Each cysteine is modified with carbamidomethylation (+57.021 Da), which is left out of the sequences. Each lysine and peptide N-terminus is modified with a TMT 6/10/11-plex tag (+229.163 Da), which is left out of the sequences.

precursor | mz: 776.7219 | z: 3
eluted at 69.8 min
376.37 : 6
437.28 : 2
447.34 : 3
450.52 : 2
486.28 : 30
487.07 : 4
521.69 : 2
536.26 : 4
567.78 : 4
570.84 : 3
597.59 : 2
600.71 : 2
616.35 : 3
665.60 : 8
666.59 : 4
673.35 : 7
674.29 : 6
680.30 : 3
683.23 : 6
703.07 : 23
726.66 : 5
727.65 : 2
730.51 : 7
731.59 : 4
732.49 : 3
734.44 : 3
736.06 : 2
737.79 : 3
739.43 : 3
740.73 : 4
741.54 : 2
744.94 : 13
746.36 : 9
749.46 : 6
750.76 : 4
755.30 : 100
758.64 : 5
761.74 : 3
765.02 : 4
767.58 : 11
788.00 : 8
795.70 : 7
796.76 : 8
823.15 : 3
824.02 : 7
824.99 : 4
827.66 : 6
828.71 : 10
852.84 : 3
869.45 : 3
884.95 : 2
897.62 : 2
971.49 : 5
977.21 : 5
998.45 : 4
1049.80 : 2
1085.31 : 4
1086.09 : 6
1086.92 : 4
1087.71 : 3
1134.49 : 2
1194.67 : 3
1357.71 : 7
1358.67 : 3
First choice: QRNPMDYPVEDAFCK, firm
Elemental formula: C96[13C]8H160N24[15N]2O30S2 | Monoisotopic mass: 2327.1444 Da | Mass error: -0.2 ppm | Bond coverage: 8 of 14 | Source protein: Retinoic acid-induced protein 3 (GPRC5A, Q8NFJ5) | Protein's organism: Homo sapiens | Order not fixed by the main ion series: Q1-D6, A12-F13
What each peak is: {"y1": 376.37, "a2 or b6^2+": 486.28, "y2": 536.26, "b7^2+": 567.78, "b8^2+": 616.35, "b9^2+ or y3-H2O": 665.60, "b10^2+": 730.51, "b11^2+": 788.00, "y5": 869.45, "b6": 971.49, "y6": 998.45, "b7": 1134.49, "y8": 1194.67, "y9": 1357.71, "y9 M+1": 1358.67}

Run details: Species: Homo sapiens. Recorded for this sample: material: bronchoalveolar lavage fluid supernatant; mixed groups: active TB pretreatment and end of treatment in one TMT set; extract: albumin and IgG depleted, C18 StageTip fractionated peptides; fraction: fraction 5. The digesting enzyme was trypsin. Note that the data were acquired on Orbitrap Fusion Lumos with CID fragmentation. Fragment tolerance: 0.5 m/z.